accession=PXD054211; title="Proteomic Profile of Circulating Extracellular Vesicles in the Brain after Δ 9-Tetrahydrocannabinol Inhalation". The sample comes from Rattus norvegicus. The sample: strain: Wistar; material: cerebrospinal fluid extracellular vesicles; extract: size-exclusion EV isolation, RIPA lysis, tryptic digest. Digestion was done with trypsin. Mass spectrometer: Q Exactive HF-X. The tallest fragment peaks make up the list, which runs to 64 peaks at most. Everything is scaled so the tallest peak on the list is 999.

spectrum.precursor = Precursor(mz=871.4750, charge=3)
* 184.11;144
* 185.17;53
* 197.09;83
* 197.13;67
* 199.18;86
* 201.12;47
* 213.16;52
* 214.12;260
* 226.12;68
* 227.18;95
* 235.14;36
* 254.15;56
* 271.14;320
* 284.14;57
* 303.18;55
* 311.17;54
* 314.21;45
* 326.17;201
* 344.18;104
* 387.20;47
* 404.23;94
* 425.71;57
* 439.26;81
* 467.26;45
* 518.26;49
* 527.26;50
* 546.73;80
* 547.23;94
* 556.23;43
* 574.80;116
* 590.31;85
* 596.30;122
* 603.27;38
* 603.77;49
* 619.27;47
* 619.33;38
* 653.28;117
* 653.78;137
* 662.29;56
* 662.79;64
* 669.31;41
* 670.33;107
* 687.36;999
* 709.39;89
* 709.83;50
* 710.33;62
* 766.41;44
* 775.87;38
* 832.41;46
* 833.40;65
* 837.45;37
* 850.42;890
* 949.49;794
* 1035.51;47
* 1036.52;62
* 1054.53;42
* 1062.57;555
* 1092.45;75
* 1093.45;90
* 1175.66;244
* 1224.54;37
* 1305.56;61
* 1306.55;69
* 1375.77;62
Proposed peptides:
1. [+57.0215]-VNPVEIGAESLASLLIVYPWTQR - 50%
2. VNPVE[+57.0215]IGAESLASLLIVYPWTQR - 20%
3. none of these - 30%
Observed mass: 2611.403 Da
Annotated peaks (top candidate): 687.36: y5; 850.42: y6; 949.49: y7; 1062.57: y8; 271.14: b2; 1175.66: y9; 326.17: PVE internal; 596.30: b5; 670.33: y5-NH3; 344.18: y5(2+); 227.18: LL internal; 404.23: y3; 709.39: b6; 199.18: LL-CO internal; 590.31: y4; 439.26: PVEI internal; 197.13: PV internal; 833.40: y6-NH3; 1375.77: y11; 284.14: PW internal; 425.71: y6(2+); 303.18: y2; 311.17: NPV internal; 185.17: IV-CO internal; 213.16: IV internal; 201.12: SL internal; 1035.51: b10-H2O; 387.20: y3-NH3; 832.41: y6-H2O; 314.21: SLL internal; 467.26: b4; 766.41: b7; 837.45: b8